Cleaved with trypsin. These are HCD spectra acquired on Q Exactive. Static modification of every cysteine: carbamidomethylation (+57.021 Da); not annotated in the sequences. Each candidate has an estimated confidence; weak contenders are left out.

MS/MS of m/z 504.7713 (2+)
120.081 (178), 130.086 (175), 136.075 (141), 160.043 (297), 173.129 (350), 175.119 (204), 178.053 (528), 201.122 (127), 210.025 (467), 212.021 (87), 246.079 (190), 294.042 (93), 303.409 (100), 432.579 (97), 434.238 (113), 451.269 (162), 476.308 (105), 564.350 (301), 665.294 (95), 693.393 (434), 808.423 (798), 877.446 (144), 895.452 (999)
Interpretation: LSDELYLR
Confidence in the match: 0.99
Not ruled out: nothing close
Chemical formula: C45H73N11O15; Theoretical neutral mass: 1007.5288 Da; Mass error: -0.7 ppm; Explained intensity: 61%; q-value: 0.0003; Measured neutral mass: 1007.528 Da
Assignments: y7 (895.452), y6 (808.423), y5 (693.393), a2 (173.129), y4 (564.350), y1 (175.119), y3 (451.269), y7-18 (877.446), imm. Y (136.075), b2 (201.122), y3-17 (434.238)